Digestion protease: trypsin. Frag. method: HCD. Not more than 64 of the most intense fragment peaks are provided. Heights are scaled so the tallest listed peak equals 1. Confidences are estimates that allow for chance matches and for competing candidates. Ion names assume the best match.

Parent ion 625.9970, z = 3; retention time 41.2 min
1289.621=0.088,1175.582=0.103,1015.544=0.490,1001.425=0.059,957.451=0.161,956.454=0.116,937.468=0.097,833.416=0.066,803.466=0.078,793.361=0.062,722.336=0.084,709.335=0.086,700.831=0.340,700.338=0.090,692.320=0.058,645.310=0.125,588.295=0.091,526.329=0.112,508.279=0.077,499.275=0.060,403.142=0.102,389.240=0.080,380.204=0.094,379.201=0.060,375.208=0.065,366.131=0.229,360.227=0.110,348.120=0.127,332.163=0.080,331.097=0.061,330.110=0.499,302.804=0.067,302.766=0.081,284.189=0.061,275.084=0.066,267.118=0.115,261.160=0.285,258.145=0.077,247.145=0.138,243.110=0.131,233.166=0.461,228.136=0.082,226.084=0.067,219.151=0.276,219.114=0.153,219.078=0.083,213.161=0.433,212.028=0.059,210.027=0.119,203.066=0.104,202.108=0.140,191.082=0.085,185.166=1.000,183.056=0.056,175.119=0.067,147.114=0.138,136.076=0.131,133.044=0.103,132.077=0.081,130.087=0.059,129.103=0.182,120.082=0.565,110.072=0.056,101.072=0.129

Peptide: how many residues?
16 residues in total.

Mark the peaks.
y1 +K = 147.114, y3 +LE = 389.240, y7 = 803.466, y9 +PD = 1015.544, y9++ = 508.279, y10 +C(cam) = 1175.582, y10++ = 588.295, y11 +N = 1289.621, y11++ = 645.310, y12++ +Q = 709.335, b2 +VI = 213.161, b3 +F = 360.227, y1-H2O = 129.103, y1-NH3 = 130.087, y2-H2O = 258.145, y9-H2O++ = 499.275, y12-H2O++ = 700.338, y12-NH3++ = 700.831, a2 = 185.166, FV-CO internal = 219.151, VQ internal = 228.136, IF-CO internal = 233.166, QN internal = 243.110, FV internal = 247.145, IF internal = 261.160, NC(cam) internal = 275.084, QNC(cam) internal = 403.142, immonium Q = 101.072, immonium F = 120.082, immonium C(cam) = 133.044

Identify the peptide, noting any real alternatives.
VIFVQNC(cam)PDTANKLEK 0.99

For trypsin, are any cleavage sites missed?
1, on the C-terminal side of K13.

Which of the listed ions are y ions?
y1, y3, y7, y9, y10, y11 and y12.

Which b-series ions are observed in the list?
b2 and b3.